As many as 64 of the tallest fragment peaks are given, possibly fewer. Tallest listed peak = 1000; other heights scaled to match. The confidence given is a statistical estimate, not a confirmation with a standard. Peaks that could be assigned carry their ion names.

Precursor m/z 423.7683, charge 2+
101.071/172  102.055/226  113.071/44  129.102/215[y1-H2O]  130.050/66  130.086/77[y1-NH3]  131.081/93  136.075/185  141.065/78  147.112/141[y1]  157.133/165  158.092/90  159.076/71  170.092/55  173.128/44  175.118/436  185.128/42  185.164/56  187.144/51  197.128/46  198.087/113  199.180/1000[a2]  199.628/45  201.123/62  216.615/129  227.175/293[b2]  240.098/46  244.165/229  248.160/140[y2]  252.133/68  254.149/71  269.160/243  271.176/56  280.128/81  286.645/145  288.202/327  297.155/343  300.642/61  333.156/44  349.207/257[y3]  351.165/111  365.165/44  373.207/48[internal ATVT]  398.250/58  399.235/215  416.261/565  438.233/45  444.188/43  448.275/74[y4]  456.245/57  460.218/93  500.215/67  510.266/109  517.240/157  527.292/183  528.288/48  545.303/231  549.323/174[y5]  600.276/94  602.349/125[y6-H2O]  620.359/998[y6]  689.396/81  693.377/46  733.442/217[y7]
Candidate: LLATVTTK (99%)
Modifications: none
Chemical formula: C38H71N9O12
Calculated monoisotopic mass: 845.5222 Da
Precursor mass error: -0.2 ppm
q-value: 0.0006
Observed mass: 845.522 Da
Stretches of unproven order: none

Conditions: Sample details: material: cell lysate; treatment: vehicle (DMSO); time: 4 h. Proteins were proteolysed with trypsin. The instrument in this experiment was Orbitrap Fusion.